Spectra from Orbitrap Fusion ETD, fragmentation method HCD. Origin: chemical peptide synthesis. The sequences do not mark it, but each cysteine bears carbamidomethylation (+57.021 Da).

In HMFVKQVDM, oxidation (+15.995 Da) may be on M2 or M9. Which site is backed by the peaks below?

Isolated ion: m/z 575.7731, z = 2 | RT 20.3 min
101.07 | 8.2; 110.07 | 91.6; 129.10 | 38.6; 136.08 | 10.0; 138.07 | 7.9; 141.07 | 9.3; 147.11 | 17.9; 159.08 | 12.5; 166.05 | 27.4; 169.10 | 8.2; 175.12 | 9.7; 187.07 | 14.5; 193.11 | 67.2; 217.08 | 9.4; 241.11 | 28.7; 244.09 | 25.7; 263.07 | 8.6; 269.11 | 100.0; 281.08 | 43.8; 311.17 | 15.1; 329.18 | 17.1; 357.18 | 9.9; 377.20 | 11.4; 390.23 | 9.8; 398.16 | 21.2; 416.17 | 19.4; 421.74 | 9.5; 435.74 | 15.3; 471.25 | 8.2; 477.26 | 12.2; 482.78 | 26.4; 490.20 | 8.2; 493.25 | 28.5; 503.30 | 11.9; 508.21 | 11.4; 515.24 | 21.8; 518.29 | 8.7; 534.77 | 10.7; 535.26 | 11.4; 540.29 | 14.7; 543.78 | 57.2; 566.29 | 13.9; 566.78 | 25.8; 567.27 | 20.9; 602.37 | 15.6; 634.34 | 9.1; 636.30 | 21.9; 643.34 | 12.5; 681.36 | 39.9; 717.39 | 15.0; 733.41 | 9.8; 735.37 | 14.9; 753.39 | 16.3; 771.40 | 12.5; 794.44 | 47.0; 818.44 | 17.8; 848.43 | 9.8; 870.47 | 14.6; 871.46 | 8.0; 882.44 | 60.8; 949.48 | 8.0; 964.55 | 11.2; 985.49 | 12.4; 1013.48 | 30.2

Modification site M9, peptide HMFVKQVDM(+15.99). b(2) at 269.11, y(2) at 281.08 and y(7) at 882.44: consistent with M9, not with M2.

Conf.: 99%
Fragment matches: imm Q = 101.07, imm H = 110.07, y(1) = 166.05, y(2)-CH4SO = 217.08, a(2) = 241.11, y(2)-H2O = 263.07, b(2) = 269.11, y(2) = 281.08, b(6)-H2O^2+ = 377.20, b(3)-H2O = 398.16, b(3) = 416.17, b(7)^2+ = 435.74, int. KQVD = 471.25, y(4)-H2O = 490.20, b(8)^2+ = 493.25, int. FVKQ = 503.30, y(4) = 508.21, b(4) = 515.24, prec-CH4SO^2+ = 543.78, y(5) = 636.30, b(5) = 643.34, y(6) = 735.37, b(6)-H2O = 753.39, b(6) = 771.40, y(7)-CH4SO = 818.44, b(7) = 870.47, b(7) iso1 = 871.46, y(7) = 882.44, y(8)-CH4SO = 949.48, b(8) = 985.49, y(8) = 1013.48